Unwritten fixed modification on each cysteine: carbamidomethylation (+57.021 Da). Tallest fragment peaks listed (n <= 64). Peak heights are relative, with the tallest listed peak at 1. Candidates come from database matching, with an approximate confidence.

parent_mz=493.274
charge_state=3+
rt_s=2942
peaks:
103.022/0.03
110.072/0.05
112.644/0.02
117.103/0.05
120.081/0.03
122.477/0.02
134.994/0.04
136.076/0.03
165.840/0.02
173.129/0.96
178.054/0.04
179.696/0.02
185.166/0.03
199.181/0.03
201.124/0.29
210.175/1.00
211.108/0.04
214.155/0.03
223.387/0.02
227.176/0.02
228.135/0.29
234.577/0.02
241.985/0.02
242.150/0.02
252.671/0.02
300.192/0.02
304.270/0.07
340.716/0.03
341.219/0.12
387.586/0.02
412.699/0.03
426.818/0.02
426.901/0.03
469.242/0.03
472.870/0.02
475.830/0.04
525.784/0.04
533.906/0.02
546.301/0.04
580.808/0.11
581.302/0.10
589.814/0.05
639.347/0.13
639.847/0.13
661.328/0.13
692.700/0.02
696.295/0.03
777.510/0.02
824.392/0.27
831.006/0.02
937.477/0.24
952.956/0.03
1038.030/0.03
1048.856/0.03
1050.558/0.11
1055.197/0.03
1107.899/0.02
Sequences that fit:
#1 SLVQIIYDENRK (50%)
#2 SIVQIIYDENRK (50%)
The I/L forms fit the peaks equally well.
Peak identities (first sequence):
136.08 imm. Y
173.13 a_2
199.18 internal II-CO
201.12 b_2
214.16 internal QI-CO
227.18 internal II
228.14 internal VQ
242.15 internal QI
300.19 b_3
341.22 internal LVQ
412.70 y_6^2
469.24 y_7^2
525.78 y_8^2
546.30 y_4
580.81 y_9-H2O^2
581.30 y_9-NH3^2
589.81 y_9^2
639.35 y_10^2
639.85 y_10^2 isotope
661.33 y_5
824.39 y_6
937.48 y_7
1050.56 y_8

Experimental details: The sample was obtained from Homo sapiens. Sample conditions: strain: U2OS; material: cells; extract: SUMO-modified peptides enriched; method: Q Exactive HF, fractionated; fraction: fraction 4. Digestion enzyme: trypsin. The experiment used HCD for fragmentation.